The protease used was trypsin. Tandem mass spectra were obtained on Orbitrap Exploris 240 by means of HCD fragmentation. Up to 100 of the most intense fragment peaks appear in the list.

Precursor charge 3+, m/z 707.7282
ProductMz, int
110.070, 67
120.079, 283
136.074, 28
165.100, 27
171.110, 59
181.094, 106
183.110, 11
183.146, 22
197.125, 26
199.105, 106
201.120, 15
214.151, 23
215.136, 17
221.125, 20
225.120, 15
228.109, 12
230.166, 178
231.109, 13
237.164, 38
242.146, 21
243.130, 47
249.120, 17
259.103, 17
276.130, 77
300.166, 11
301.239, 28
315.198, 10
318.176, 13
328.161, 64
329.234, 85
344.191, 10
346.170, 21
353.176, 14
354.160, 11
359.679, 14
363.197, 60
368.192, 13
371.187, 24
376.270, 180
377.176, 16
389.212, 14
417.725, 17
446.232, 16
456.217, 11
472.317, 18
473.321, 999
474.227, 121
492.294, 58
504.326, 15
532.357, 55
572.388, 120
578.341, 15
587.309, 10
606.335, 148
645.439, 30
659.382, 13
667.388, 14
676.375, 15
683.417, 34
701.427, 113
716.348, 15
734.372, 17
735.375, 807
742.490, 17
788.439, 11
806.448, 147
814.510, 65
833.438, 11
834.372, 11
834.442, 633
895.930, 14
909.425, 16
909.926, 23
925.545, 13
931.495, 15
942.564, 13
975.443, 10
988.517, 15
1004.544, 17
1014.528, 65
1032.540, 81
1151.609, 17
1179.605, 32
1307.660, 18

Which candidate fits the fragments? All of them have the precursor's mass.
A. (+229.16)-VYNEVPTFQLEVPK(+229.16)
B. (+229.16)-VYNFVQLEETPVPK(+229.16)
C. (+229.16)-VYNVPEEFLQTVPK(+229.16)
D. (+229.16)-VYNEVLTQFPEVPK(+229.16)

A. b and y ions that find a matching peak: 16 for A, 7 for B, 8 for C and 10 for D.

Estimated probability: 99%
Fragment ions: 473.321 (y2) | 735.375 (b4) | 834.442 (b5) | 120.079 (imm F) | 376.270 (y1) | 230.166 (whole tag) | 606.335 (b3) | 806.448 (a5) | 474.227 (int(PTFQ)) | 572.388 (y3) | 701.427 (y4) | 181.094 (int(PT-H2O)) | 199.105 (int(PT)) | 329.234 (b1) | 1032.540 (b7) | 276.130 (int(FQ)) | 814.510 (y5) | 1014.528 (b7-H2O) | 328.161 (int(PTF-H2O)) | 171.110 (int(PT-CO)) | 492.294 (b2) | 243.130 (int(LE)) | 237.164 (y2++) | 683.417 (y4-H2O) | 1179.605 (b8) | 301.239 (a1) | 136.074 (imm Y) | 197.125 (int(VP)) | 371.187 (int(QLE)) | 214.151 (int(QL-CO)) | 242.146 (int(QL)) | 346.170 (int(PTF)) | 221.125 (int(TF-CO)) | 1307.660 (b9) | 249.120 (int(TF)) | 1004.544 (a7) | 215.136 (int(LE-CO)) | 1151.609 (a8) | 377.176 (int(TFQ)) | 578.341 (a3) | 931.495 (b6) | 225.120 (int(LE-H2O)) | 716.348 (int(PTFQLE)) | 389.212 (int(FQL)) | 353.176 (int(QLE-H2O)) | 942.564 (y6) | 925.545 (y6-NH3) | 231.109 (int(TF-H2O)) | 587.309 (int(PTFQL))